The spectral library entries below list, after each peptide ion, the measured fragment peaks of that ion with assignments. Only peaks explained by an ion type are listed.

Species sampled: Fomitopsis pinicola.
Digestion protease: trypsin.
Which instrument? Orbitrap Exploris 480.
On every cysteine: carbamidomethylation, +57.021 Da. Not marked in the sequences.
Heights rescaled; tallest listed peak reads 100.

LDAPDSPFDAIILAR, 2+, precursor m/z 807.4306
1015.5944   100 [y9]
229.1188   50 [b2]
1314.6847   39 [y12]
300.1187   33 [internal PDS]
1217.6614   31 [y11]
1102.6180   30 [y10]
656.4482   30 [y6]
175.1196   29 [y1]
771.4655   28 [y7]
918.5414   24 [y8]
657.8550   24 [y12^2+]
120.0801   21 [immonium F]
472.3214   21 [y4]
201.1241   17 [a2]
359.2401   17 [y3]
Est. probability: 0.99

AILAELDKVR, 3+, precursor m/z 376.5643
157.1336   100 [a2]
185.1282   33 [b2]
759.4343   32 [y6]
830.4750   30 [y7]
415.7408   28 [y7^2+]
630.3973   27 [y5]
371.2173   19 [y6-H2O^2+]
402.2835   19 [y3]
517.3073   18 [y4]
472.2834   15 [y8^2+]
315.7010   14 [y5^2+]
201.0864   10 [internal AE]
173.0917   10 [internal AE-CO]
175.1192   9 [y1]
314.1688   7 [internal LAE]
380.2203   7 [y6^2+]
Est. probability: 0.99

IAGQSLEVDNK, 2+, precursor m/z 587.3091
157.1335   100 [a2]
989.4894   87 [y9]
185.1283   72 [b2]
129.1021   71 [y1-H2O]
147.1124   64 [y1]
804.4050   61 [y7]
1060.5215   54 [y10]
261.1554   43 [y2]
604.2938   41 [y5]
376.1837   41 [y3]
475.2527   34 [y4]
130.0864   27 [y1-NH3]
Est. probability: 0.99